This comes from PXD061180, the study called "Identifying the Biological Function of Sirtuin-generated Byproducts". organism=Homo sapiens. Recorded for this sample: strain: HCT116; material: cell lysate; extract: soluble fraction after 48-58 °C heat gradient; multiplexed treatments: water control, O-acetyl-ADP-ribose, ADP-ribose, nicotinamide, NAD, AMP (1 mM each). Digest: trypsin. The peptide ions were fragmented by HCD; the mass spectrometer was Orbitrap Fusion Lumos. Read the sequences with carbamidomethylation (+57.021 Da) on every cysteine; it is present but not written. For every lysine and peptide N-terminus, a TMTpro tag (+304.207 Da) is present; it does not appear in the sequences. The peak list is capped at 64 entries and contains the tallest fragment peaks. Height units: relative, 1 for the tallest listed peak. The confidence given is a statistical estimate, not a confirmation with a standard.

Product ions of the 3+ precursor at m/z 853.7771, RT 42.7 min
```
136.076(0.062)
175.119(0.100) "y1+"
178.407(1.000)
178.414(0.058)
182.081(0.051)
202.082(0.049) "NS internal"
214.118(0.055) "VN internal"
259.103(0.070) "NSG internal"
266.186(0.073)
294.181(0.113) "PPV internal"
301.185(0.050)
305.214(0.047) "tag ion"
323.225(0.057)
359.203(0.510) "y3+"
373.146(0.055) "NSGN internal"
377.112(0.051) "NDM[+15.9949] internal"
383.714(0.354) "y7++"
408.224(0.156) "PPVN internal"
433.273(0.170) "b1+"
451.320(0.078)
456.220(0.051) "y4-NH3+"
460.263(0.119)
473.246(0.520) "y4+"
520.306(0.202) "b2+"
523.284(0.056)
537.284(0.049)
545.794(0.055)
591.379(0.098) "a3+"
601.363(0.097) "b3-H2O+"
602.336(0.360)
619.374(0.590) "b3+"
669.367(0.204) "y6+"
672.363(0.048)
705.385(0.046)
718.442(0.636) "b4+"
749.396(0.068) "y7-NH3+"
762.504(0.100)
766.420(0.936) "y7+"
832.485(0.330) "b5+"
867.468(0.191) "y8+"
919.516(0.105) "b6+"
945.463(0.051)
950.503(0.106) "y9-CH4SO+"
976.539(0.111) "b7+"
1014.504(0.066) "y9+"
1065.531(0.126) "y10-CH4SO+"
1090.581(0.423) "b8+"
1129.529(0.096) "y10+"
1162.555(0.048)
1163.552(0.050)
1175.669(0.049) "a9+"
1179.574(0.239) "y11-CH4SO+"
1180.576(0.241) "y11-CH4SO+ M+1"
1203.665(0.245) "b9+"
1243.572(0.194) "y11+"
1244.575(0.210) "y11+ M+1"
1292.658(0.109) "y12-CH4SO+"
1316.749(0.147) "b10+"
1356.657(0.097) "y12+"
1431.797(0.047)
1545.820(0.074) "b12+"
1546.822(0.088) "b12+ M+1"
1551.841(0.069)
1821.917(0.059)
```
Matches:
1) QSVVNSGNLLNDM[+15.9949]TPPVNPSR	firm
Modifications: oxidation on M13
Monoisotopic mass: 2558.3083 Da
Error: +0.4 ppm
Bonds covered: 18 of 20
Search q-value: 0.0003
From protein: Calnexin (CANX, P27824)
Position in protein: 254-274